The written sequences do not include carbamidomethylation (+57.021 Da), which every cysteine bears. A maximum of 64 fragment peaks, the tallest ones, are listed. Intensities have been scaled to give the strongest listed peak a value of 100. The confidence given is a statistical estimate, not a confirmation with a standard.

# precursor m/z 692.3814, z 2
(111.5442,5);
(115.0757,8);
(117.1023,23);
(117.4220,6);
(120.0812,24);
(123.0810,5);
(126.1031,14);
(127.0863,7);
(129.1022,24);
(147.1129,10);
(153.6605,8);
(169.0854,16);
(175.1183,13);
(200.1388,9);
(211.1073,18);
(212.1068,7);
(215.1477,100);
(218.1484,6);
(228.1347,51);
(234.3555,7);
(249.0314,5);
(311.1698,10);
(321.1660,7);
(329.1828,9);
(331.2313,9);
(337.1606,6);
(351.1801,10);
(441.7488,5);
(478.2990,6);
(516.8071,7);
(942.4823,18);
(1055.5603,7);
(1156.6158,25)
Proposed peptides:
1. VQTLSFTEFLAK (99%)
Modifications: none | Elemental formula: C65H102N14O19 | Monoisotopic mass: 1382.7446 Da | Precursor mass error: +2.7 ppm | Bonds covered: 7 of 11 | From protein: NAD(P)-binding domain-containing protein (LOC100821004, I1HKH5) | Observed mass: 1382.748 Da
Marked peaks: 120.0812 [F immonium] | 129.1022 [y1-H2O] | 147.1129 [y1] | 200.1388 [a2] | 211.1073 [b2-NH3] | 218.1484 [y2] | 228.1347 [b2] | 311.1698 [b3-H2O] | 329.1828 [b3] | 331.2313 [y3] | 478.2990 [y4] | 942.4823 [y8] | 1055.5603 [y9] | 1156.6158 [y10]

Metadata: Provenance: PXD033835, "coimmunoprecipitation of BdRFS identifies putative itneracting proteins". Sample species: Brachypodium distachyon. Proteolysis was carried out with trypsin. Spectrometer: Q Exactive HF. Where isotope peaks gave a fragment's charge, it was converted to its singly charged m/z.